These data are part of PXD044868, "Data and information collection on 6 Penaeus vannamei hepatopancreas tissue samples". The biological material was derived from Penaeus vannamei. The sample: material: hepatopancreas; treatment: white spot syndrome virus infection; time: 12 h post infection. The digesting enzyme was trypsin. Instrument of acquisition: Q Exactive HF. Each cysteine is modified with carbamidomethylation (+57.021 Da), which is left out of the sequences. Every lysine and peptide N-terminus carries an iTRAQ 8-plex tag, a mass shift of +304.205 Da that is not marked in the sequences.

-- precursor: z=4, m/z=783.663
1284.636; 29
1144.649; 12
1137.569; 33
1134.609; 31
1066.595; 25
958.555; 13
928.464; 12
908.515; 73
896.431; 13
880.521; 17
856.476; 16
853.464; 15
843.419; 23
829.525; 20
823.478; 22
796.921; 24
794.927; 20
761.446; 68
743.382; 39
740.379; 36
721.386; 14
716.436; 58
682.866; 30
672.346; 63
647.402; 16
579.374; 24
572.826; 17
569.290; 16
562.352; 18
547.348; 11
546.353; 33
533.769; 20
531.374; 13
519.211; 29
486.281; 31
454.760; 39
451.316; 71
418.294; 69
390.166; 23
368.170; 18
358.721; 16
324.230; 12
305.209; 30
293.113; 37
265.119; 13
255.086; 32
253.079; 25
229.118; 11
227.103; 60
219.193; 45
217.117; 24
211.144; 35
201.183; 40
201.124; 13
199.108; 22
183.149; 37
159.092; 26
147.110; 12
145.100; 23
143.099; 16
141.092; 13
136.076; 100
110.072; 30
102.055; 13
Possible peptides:
  IQTNFPEYELIDGYWEIHQK - 0.99
Modifications: only the fixed ones | Calculated mass: 3130.6225 Da | Bonds covered: 16 of 19 | From protein: Beta-1,3-glucan-binding protein (C7M84_006714, A0A3R7PKG4) | Species: Penaeus vannamei | Order not fixed by the main ion series: P6-E7, Y8-E9, G13-Y14
Annotation:
102.055	imm(E)
110.072	imm(H)
136.076	imm(Y)
159.092	imm(W)
199.108	int PE-CO
201.124	int ID-CO
227.103	int PE
229.118	int ID
265.119	int EY-CO
293.113	int EY
358.721	y3²⁺
390.166	int PEY
418.294	b1
451.316	y1
519.211	int PEYE
546.353	b2
562.352	y2-NH3
572.826	y6²⁺
579.374	y2
647.402	b3
682.866	y8²⁺
716.436	y3
740.379	y9²⁺
761.446	b4
796.921	y10²⁺
829.525	y4
853.464	y11²⁺
880.521	a5
908.515	b5
958.555	y5
1134.609	b7
1144.649	y6
1284.636	y18-H2O²⁺